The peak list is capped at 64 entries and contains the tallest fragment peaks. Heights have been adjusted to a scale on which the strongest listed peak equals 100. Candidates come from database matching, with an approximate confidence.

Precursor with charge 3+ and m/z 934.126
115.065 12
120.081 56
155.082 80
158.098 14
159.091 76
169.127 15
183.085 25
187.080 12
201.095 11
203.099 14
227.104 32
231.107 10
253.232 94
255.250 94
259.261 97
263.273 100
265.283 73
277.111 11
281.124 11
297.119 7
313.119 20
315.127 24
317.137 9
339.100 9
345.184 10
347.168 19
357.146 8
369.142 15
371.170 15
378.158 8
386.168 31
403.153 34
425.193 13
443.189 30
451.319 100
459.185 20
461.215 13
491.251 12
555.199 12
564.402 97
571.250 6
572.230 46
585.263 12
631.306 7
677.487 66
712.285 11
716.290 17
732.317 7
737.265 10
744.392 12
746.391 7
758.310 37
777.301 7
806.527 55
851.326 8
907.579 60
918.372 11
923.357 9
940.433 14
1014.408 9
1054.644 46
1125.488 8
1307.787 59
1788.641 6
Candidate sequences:
  [Acetyl]-ASNAGEWC[Carbamidomethyl]LMESDPGVFTELIK[TMTpro], probability 99%
Theoretical neutral mass: 2799.3420 Da
Share of listed intensity explained: 49%
Backbone bonds with an ion: 12 of 21
Protein's organism: Cricetulus griseus
Assignments: 451.319 y1 +K[TMTpro] | 564.402 y2 +I | 677.487 y3 +L | 806.527 y4 +E | 907.579 y5 +T | 1054.644 y6 +F | 1307.787 y9 +PGV | 315.127 b3 +[Acetyl]-ASN | 386.168 b4 +A | 443.189 b5 +G | 572.230 b6 +E | 758.310 b7 +W | 297.119 b3-H2O | 369.142 b4-NH3 | 555.199 b6-NH3 | 155.082 PG internal | 491.251 FTEL internal | 631.306 PGVFTE internal | 120.081 Imm-F | 159.091 Imm-W

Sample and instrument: Origin (species): Cricetulus griseus. Sample details: run type: fraction series; strain: CHO-K1 GS; material: cells; extract: tryptic peptides, high pH reversed-phase fraction; fraction: fraction 2. Proteins were subjected to digestion with trypsin. The instrument was timsTOF Pro.